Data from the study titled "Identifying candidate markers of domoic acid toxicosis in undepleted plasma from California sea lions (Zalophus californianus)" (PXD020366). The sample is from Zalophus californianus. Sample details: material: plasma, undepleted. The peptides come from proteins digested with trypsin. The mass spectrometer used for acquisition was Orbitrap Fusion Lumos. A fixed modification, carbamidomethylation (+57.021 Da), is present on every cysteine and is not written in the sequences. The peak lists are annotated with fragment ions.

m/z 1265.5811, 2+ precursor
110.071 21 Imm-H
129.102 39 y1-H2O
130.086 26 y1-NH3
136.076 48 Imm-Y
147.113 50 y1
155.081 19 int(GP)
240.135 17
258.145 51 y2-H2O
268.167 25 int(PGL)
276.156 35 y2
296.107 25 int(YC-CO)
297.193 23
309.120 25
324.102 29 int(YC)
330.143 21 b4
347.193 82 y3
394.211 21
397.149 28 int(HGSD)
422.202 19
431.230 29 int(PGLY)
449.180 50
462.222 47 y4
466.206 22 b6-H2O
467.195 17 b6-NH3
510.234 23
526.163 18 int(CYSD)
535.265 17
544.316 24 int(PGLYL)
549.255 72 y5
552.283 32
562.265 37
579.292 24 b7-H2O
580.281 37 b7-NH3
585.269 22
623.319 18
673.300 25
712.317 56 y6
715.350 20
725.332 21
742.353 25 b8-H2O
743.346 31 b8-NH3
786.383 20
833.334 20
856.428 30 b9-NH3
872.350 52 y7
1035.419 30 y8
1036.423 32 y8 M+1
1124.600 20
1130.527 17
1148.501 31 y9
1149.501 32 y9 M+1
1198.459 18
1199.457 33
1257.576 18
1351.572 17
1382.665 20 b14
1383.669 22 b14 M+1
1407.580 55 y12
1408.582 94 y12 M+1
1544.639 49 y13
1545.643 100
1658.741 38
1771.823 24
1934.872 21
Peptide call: SANGPGLYLIHGSDLYCYSDAEK, 99%
Monoisotopic mass: 2529.1482 Da; Precursor mass error: -0.2 ppm; Explained intensity: 65%; Cleavages seen: 12 of 22; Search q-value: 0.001; Measured neutral mass: 2529.148 Da